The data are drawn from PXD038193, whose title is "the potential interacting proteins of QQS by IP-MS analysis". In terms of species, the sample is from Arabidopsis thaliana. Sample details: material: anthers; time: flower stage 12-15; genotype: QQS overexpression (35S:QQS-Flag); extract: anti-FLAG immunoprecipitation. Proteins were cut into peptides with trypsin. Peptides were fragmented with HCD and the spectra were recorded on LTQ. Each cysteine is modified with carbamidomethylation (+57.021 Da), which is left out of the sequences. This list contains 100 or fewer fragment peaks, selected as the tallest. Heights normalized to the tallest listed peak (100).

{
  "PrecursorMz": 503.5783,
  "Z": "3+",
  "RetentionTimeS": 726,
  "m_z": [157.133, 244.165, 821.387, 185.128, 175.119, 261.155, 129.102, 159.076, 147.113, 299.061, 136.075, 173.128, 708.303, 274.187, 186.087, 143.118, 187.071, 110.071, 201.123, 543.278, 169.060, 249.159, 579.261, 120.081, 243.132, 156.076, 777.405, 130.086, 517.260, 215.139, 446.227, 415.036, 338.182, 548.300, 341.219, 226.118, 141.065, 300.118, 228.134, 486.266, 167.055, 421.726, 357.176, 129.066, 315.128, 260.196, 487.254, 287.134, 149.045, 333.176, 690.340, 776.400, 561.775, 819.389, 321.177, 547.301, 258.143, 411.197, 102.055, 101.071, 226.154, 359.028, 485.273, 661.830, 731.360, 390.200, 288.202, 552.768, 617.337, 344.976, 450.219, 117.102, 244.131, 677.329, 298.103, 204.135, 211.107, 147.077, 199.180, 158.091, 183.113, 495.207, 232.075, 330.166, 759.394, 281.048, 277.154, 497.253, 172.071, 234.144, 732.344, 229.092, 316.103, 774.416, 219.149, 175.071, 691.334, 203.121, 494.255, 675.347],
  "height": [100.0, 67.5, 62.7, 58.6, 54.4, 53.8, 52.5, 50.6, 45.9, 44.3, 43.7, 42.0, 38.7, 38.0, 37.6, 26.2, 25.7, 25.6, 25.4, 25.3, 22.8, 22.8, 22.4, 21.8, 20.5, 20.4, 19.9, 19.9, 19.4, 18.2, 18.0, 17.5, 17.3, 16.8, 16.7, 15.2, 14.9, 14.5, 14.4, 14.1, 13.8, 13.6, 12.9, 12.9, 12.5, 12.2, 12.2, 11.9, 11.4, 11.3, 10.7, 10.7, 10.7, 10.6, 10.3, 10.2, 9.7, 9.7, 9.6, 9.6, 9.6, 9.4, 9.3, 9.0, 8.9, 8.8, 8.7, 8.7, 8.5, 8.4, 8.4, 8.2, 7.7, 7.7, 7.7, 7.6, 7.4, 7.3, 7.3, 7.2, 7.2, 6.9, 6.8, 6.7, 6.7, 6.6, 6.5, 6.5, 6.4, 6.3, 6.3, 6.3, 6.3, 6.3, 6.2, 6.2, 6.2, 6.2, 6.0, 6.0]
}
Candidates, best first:
1. DASIEAYNKPGSEK - 0.90
Modifications: none
Chemical formula: C64H101N17O25
Monoisotopic mass: 1507.7155 Da
Error: -1.6 ppm
Matched intensity: 19%
Cleavages seen: 6 of 13
Ion assignments: 147.11 is y1+, 517.26 is y5+, 759.39 is y7+, 497.25 is y9++, 561.78 is y10++, 661.83 is y12++, 187.07 is b2+, 129.10 is y1-H2O+, 130.09 is y1-NH3+, 258.14 is y2-H2O+, 552.77 is y10-H2O++, 169.06 is b2-H2O+, 159.08 is a2+, 102.06 is Imm-E, 136.08 is Imm-Y